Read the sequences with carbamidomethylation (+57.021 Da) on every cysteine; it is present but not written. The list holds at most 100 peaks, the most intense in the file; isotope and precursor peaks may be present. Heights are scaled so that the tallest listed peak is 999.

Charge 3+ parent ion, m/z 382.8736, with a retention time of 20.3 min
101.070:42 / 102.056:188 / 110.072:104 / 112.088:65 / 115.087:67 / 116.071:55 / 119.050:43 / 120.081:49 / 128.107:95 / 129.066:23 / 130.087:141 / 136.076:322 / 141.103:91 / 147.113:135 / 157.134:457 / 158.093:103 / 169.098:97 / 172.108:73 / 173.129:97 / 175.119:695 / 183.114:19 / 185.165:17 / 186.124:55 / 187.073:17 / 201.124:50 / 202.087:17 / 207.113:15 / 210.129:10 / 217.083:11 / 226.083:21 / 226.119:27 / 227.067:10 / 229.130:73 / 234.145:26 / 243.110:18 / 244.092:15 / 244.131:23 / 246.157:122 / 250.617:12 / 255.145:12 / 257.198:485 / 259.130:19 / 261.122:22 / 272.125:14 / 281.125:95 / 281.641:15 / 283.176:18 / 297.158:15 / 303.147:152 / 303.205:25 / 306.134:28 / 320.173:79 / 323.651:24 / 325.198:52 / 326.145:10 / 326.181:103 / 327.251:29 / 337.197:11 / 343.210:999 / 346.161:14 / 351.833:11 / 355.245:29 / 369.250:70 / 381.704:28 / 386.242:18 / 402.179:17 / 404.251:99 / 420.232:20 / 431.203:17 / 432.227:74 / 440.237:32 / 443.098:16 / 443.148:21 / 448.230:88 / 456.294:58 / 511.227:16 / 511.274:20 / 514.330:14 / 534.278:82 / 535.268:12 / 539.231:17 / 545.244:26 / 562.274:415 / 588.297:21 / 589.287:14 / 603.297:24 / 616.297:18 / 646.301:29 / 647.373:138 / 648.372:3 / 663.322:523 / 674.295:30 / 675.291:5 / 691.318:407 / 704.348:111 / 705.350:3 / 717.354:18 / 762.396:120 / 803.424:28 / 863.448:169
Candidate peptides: {"YRQNEIPAR": "high"}
Modified residues: none
Molecular formula: C49H79N17O15
Monoisotopic mass: 1145.5942 Da
Precursor mass error: +4.2 ppm
Marked peaks: 175.12 y1, 246.16 y2, 343.21 y3, 172.11 y3^2, 456.29 y4, 320.17 b2, 448.23 b3, 562.27 b4, 281.64 b4^2, 691.32 b5, 346.16 b5^2, 158.09 y1-NH3, 229.13 y2-NH3, 325.20 y3-H2O, 326.18 y3-NH3, 303.15 b2-NH3, 431.20 b3-NH3, 545.24 b4-NH3, 674.30 b5-NH3, 534.28 a4, 663.32 a5, 141.10 int(PA-CO), 169.10 int(PA), 243.11 int(QN), 101.07 imm Q, 102.06 imm E, 112.09 imm R-NH3, 136.08 imm Y
Looks chimeric with: ADGVVTYHQR/3 at m/z 382.53, with 187.07 b2, 244.09 b3, 440.24 y3, 603.30 y4, 704.35 y5

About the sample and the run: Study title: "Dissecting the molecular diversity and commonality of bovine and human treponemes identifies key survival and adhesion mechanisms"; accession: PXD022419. Recorded for this sample: material: cell pellet. Protease: trypsin. Recorded on Q Exactive.